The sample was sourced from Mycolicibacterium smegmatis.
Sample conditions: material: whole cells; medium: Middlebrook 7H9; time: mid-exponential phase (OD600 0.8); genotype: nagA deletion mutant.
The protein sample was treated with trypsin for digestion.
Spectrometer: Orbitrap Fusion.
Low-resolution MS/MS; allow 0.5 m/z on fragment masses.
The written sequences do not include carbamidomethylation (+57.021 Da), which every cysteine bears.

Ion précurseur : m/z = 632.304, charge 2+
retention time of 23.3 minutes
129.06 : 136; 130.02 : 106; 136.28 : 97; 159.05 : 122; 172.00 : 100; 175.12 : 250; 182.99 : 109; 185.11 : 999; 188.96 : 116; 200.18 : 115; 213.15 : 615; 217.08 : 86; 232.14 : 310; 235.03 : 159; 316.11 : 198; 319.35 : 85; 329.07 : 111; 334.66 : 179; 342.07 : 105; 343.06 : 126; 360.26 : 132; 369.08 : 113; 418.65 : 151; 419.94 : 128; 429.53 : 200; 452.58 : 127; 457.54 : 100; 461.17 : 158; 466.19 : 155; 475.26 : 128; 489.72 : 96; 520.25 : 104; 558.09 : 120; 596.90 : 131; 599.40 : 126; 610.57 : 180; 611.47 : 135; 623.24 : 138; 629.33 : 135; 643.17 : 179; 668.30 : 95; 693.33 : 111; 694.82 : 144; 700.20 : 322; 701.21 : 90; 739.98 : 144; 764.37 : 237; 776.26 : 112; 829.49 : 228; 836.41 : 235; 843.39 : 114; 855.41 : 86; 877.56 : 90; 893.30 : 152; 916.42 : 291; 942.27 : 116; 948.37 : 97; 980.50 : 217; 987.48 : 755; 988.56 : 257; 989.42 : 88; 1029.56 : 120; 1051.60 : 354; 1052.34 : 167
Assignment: LVASEAAM[+15.9949]DNAR
Assignment confidence: 99%
Not ruled out: n/a
Share of listed intensity explained: 29%; Bonds covered: 8 of 11; Protein match: Acyl-CoA dehydrogenase FadE19 (MSMEI_4598, I7GDZ5); Location: 329-340; Residues the ladder does not order: L1-V2, A7-M8, N10-A11
Ions assigned:
129.06 : 136 "?"; 130.02 : 106 "?"; 136.28 : 97 "?"; 159.05 : 122 "?"; 172.00 : 100 "?"; 175.12 : 250 "y1"; 182.99 : 109 "?"; 185.11 : 999 "a2"; 188.96 : 116 "?"; 200.18 : 115 "?"; 213.15 : 615 "b2"; 217.08 : 86 "?"; 232.14 : 310 "?"; 235.03 : 159 "?"; 316.11 : 198 "?"; 319.35 : 85 "?"; 329.07 : 111 "?"; 334.66 : 179 "?"; 342.07 : 105 "?"; 343.06 : 126 "?"; 360.26 : 132 "y3"; 369.08 : 113 "?"; 418.65 : 151 "?"; 419.94 : 128 "?"; 429.53 : 200 "?"; 452.58 : 127 "?"; 457.54 : 100 "?"; 461.17 : 158 "?"; 466.19 : 155 "?"; 475.26 : 128 "y4"; 489.72 : 96 "?"; 520.25 : 104 "?"; 558.09 : 120 "?"; 596.90 : 131 "?"; 599.40 : 126 "?"; 610.57 : 180 "?"; 611.47 : 135 "?"; 623.24 : 138 "p-18^2+"; 629.33 : 135 "?"; 643.17 : 179 "?"; 668.30 : 95 "?"; 693.33 : 111 "y6"; 694.82 : 144 "?"; 700.20 : 322 "?"; 701.21 : 90 "?"; 739.98 : 144 "?"; 764.37 : 237 "y7"; 776.26 : 112 "?"; 829.49 : 228 "?"; 836.41 : 235 "?"; 843.39 : 114 "?"; 855.41 : 86 "?"; 877.56 : 90 "?"; 893.30 : 152 "y8"; 916.42 : 291 "?"; 942.27 : 116 "?"; 948.37 : 97 "?"; 980.50 : 217 "y9"; 987.48 : 755 "?"; 988.56 : 257 "?"; 989.42 : 88 "?"; 1029.56 : 120 "?"; 1051.60 : 354 "y10"; 1052.34 : 167 "?"